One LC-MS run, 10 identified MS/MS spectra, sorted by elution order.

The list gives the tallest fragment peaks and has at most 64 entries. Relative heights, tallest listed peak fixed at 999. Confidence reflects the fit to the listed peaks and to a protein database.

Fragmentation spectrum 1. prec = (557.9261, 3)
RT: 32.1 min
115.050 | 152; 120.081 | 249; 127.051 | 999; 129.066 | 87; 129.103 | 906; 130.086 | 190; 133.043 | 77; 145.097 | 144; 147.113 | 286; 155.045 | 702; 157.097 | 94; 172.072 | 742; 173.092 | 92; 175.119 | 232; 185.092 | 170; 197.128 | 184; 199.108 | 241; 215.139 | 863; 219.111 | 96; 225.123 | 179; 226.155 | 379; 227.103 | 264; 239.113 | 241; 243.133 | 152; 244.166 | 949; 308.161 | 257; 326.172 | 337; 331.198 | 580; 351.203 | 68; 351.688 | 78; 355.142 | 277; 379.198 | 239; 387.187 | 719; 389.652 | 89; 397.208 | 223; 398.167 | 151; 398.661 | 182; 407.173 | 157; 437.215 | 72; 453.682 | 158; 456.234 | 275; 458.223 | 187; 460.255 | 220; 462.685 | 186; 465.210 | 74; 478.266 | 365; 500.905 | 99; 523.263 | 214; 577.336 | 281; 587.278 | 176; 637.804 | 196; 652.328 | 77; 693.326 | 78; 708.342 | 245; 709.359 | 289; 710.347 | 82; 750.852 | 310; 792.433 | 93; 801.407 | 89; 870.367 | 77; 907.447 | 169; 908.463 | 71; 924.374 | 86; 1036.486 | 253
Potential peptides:
1) GNPETHEDSQVFSPK (99%)
Precursor mass error: +1.7 ppm
Annotated peaks:
* 147.11 = y1
* 244.17 = y2
* 331.20 = y3
* 478.27 = y4
* 577.34 = y5
* 792.43 = y7
* 907.45 = y8
* 1036.49 = y9
* 587.28 = y10 2+
* 637.80 = y11 2+
* 750.85 = y13 2+
* 500.91 = y13 3+
* 172.07 = b2
* 398.17 = b4
* 129.10 = y1-H2O
* 130.09 = y1-NH3
* 226.16 = y2-H2O
* 157.10 = y3-H2O 2+
* 460.26 = y4-H2O
* 693.33 = y12-H2O 2+
* 155.05 = b2-NH3
* 465.21 = int(PETH)
* 120.08 = immonium F

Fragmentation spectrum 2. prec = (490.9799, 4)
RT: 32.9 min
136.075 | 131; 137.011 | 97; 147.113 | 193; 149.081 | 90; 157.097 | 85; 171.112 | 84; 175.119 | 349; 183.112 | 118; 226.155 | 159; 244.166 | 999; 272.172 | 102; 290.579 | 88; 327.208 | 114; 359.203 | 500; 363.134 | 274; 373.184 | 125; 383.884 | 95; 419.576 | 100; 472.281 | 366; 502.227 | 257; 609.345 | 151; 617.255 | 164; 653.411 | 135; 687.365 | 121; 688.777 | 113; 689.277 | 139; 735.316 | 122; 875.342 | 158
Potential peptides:
1) RSEEDEEKEEDIEVPK (99%)
Precursor mass error: -0.2 ppm
Annotated peaks:
* 147.11 = y1
* 244.17 = y2
* 472.28 = y4
* 373.18 = b3
* 502.23 = b4
* 617.26 = b5
* 875.34 = b7
* 688.78 = b11 2+
* 226.16 = y2-H2O
* 689.28 = b11 2+ iso1

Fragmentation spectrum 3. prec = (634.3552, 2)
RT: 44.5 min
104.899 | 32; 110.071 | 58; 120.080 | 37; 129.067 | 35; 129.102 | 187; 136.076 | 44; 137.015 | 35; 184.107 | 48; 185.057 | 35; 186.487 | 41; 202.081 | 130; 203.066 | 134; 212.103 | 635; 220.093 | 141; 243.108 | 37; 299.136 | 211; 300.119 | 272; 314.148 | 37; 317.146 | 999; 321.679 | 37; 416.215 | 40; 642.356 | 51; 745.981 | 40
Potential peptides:
1) SLKANQPLVPNS (90%)
Precursor mass error: +2.1 ppm
Annotated peaks:
* 220.09 = y2
* 317.15 = y3
* 416.22 = y4
* 642.36 = b6
* 321.68 = b6 2+
* 202.08 = y2-H2O
* 203.07 = y2-NH3
* 299.14 = y3-H2O
* 300.12 = y3-NH3
* 184.11 = int(PN-CO)
* 212.10 = int(PN)
* 243.11 = int(NQ)
* 314.15 = int(ANQ)

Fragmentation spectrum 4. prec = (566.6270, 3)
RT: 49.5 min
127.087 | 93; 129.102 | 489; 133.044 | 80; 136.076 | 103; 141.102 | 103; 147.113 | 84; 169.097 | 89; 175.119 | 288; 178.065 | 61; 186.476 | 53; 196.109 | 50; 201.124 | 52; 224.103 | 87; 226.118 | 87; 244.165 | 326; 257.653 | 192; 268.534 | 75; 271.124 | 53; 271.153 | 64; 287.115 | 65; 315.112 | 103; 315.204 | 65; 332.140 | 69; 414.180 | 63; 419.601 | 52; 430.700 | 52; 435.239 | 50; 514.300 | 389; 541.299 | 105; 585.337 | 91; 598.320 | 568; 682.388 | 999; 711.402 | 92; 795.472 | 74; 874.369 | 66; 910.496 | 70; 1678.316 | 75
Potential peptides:
1) SKTEEPSDLIGPEAPK (90%)
Precursor mass error: +4.3 ppm
Annotated peaks:
* 147.11 = y1
* 244.17 = y2
* 315.20 = y3
* 541.30 = y5
* 271.15 = y5 2+
* 598.32 = y6
* 711.40 = y7
* 129.10 = y1-H2O

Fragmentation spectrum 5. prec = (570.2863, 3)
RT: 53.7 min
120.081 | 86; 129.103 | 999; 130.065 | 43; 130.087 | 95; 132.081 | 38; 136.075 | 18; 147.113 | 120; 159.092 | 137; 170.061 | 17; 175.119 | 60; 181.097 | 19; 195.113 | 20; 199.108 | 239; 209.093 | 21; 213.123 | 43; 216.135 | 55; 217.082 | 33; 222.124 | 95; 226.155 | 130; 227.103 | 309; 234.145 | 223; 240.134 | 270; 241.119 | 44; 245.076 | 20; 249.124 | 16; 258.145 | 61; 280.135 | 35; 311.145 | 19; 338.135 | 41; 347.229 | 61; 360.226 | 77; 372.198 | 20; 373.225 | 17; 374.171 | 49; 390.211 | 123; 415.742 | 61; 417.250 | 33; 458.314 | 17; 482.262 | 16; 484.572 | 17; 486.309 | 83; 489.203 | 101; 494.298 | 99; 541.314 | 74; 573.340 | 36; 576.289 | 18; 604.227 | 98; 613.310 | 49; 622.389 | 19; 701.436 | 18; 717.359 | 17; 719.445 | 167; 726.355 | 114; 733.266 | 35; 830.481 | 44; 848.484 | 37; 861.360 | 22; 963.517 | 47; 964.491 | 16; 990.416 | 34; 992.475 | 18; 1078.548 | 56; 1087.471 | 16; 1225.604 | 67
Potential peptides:
1) KEPEFDDEPKFISK (99%)
Precursor mass error: +0.9 ppm
Annotated peaks:
* 147.11 = y1
* 234.15 = y2
* 347.23 = y3
* 494.30 = y4
* 622.39 = y5
* 719.45 = y6
* 360.23 = y6 2+
* 848.48 = y7
* 963.52 = y8
* 482.26 = y8 2+
* 1078.55 = y9
* 1225.60 = y10
* 613.31 = y10 2+
* 726.36 = y12 2+
* 484.57 = y12 3+
* 258.15 = b2
* 861.36 = b7
* 990.42 = b8
* 1087.47 = b9
* 129.10 = y1-H2O
* 130.09 = y1-NH3
* 216.14 = y2-H2O
* 701.44 = y6-H2O
* 830.48 = y7-H2O
* 415.74 = y7-H2O 2+
* 717.36 = y12-H2O 2+
* 240.13 = b2-H2O
* 241.12 = b2-NH3
* 373.23 = int(PKF)
* 374.17 = int(PEF)
* 486.31 = int(PKFI)
* 573.34 = int(PKFIS)
* 604.23 = int(PEFDD)
* 733.27 = int(PEFDDE)
* 120.08 = immonium F

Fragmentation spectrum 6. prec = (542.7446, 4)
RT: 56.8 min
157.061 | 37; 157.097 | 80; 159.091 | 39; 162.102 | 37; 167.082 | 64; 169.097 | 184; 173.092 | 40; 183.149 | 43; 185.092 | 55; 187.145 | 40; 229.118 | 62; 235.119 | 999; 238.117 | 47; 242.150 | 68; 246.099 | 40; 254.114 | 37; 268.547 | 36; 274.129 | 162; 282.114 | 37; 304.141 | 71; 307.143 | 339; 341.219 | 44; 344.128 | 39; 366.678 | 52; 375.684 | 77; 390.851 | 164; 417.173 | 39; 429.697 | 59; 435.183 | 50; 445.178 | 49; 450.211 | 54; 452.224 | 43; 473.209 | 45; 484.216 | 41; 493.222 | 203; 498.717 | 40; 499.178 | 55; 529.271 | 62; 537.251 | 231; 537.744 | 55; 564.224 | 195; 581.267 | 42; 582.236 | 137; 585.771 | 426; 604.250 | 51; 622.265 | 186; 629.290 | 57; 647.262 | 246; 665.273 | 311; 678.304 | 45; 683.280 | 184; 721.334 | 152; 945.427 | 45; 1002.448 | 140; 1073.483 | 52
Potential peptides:
1) HPSMETLDSPAGSHVEWC[Carbamidomethyl]K (99%)
Precursor mass error: +1.4 ppm
Annotated peaks:
* 307.14 = y2
* 493.22 = y3
* 622.27 = y4
* 721.33 = y5
* 429.70 = y6 2+
* 945.43 = y7
* 1002.45 = y8
* 1073.48 = y9
* 537.25 = y9 2+
* 585.77 = y10 2+
* 390.85 = y10 3+
* 629.29 = y11 2+
* 484.22 = y17 4+
* 235.12 = b2
* 582.24 = b5
* 683.28 = b6
* 604.25 = y4-H2O
* 304.14 = b3-H2O
* 435.18 = b4-H2O
* 564.22 = b5-H2O
* 665.27 = b6-H2O
* 157.10 = int(PS-CO)
* 167.08 = int(PS-H2O)
* 169.10 = int(PA)
* 185.09 = int(PS)
* 229.12 = int(LD)
* 445.18 = int(PSME)
* 450.21 = int(PAGSH)
* 159.09 = immonium W

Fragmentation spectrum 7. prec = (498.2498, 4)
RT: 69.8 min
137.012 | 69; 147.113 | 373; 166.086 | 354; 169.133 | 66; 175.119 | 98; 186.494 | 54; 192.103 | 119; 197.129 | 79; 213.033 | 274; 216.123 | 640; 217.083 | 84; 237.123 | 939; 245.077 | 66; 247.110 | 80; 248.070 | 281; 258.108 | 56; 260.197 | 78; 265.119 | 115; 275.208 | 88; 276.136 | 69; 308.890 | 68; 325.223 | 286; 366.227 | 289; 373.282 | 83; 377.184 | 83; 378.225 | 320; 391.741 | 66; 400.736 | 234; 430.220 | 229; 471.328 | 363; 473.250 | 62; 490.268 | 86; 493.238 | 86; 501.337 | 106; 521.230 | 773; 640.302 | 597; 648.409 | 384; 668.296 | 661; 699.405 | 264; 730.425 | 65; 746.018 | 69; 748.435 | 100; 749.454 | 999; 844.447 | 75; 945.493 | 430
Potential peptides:
1) RGFC[Carbamidomethyl]FITYTDEEPVKK (90%)
Precursor mass error: +1.8 ppm
Annotated peaks:
* 147.11 = y1
* 275.21 = y2
* 471.33 = y4
* 844.45 = y7
* 945.49 = y8
* 473.25 = y8 2+
* 521.23 = b4
* 668.30 = b5
* 493.24 = a4
* 640.30 = a5
* 325.22 = int(PVK)
Probable second peptide in the scan: SC[Carbamidomethyl]TFQLLK (2+), giving b2 248.07, y2 260.20, y3 373.28, y4 501.34, y5 648.41, y6 749.45

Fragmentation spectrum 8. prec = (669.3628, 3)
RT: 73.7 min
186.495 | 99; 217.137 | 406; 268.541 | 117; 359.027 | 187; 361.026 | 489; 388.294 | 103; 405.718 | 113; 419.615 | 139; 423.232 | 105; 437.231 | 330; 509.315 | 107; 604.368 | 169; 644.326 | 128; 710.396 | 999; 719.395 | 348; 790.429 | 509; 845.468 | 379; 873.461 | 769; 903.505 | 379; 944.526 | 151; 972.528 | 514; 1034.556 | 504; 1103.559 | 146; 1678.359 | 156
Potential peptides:
1) ARAPISNYVMLADTDKIK (99%)
Precursor mass error: -0.0 ppm
Annotated peaks:
* 388.29 = y3
* 604.37 = y5
* 719.40 = y6
* 790.43 = y7
* 903.51 = y8
* 1034.56 = y9
* 509.32 = b5
* 710.40 = b7
* 873.46 = b8
* 437.23 = b8 2+
* 972.53 = b9
* 1103.56 = b10
* 845.47 = a8
* 944.53 = a9

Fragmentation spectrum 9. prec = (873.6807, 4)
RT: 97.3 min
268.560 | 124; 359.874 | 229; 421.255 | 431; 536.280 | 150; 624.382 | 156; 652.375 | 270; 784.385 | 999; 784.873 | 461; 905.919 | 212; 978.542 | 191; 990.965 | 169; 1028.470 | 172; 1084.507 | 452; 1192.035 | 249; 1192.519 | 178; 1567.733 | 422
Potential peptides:
1) GIREPVSVGTLSEGEGLGADGPEQKEDTFDVFR (90%)
Precursor mass error: +2.4 ppm
Annotated peaks:
* 421.26 = y3
* 536.28 = y4
* 1028.47 = y8
* 1567.73 = y13
* 905.92 = y16 2+
* 990.97 = y18 2+
* 1192.04 = y22 2+
* 652.38 = b6
* 978.54 = b10-H2O
* 624.38 = a6

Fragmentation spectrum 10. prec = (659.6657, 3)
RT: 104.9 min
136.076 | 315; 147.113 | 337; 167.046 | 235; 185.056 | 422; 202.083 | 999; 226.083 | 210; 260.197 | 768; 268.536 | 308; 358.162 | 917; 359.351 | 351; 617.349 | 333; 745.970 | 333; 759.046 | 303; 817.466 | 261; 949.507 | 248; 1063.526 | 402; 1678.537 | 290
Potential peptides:
1) SNENLDKIDMSLDEIIK (90%)
Precursor mass error: -1.0 ppm
Annotated peaks:
* 147.11 = y1
* 260.20 = y2
* 617.35 = y5
* 817.47 = y7
* 1063.53 = y9
* 202.08 = b2
* 185.06 = b2-NH3
* 358.16 = int(LDE)

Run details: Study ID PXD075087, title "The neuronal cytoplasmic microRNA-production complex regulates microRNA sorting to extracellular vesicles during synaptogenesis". The sample under study is from Rattus norvegicus. Conditions of this sample: material: primary embryonic neurons; time: 7 days in vitro; treatment: TRBP antibody immunoprecipitation. The protein sample was treated with trypsin for digestion. Instrument used: Q Exactive Plus.